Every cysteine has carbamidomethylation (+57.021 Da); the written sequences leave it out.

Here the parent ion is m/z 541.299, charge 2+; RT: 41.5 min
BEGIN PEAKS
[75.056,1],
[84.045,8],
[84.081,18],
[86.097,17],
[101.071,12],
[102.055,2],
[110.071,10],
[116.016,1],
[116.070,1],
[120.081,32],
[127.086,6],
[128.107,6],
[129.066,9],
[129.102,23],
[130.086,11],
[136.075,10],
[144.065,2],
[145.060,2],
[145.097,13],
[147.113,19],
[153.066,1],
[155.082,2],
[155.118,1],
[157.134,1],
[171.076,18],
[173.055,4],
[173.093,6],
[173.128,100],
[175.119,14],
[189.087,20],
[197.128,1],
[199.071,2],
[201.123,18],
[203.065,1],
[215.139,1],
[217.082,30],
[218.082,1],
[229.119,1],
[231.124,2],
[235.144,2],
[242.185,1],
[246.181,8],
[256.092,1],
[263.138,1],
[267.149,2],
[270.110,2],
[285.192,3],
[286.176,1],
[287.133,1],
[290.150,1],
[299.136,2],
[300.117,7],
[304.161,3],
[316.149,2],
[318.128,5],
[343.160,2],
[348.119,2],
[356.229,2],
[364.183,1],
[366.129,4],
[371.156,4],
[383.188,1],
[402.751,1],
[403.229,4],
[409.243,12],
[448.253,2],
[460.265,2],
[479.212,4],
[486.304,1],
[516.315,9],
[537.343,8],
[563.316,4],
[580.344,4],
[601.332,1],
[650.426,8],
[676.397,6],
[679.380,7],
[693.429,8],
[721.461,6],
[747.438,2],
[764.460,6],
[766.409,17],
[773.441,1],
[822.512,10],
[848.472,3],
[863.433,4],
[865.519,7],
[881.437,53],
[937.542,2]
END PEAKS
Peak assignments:
m/z 84.081: Imm-K-NH3
m/z 86.097: Imm-L/I
m/z 129.102: y1-H2O
m/z 130.086: y1-NH3
m/z 136.075: Imm-Y
m/z 147.113: y1
m/z 189.087: a2
m/z 199.071: b2-H2O
m/z 217.082: b2
m/z 246.181: y2
m/z 286.176: internal TAL
m/z 300.117: b3-H2O
m/z 318.128: b3
m/z 356.229: internal ALK(+43.01)
m/z 371.156: b4-H2O
m/z 409.243: y3
m/z 448.253: internal LK(+43.01)Y
m/z 563.316: y4-NH3
m/z 580.344: y4
m/z 676.397: y5-NH3
m/z 693.429: y5
m/z 747.438: y6-NH3
m/z 764.460: y6
m/z 865.519: y7
Possible peptides:
* TDTALK(+43.01)YVK (90%)
PTMs: carbamylation on K6 | Intensity explained: 33% | Species: Dreissena polymorpha | Order not shown by the fragments: T1-D2

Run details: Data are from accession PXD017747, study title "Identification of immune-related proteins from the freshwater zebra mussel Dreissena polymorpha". Source organism: Dreissena polymorpha. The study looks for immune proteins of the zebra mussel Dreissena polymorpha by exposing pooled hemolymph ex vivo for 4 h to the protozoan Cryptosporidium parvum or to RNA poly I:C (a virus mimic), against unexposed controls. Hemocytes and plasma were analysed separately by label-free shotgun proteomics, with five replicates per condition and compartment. Digestion was done with trypsin. Spectra were acquired on Q Exactive HF.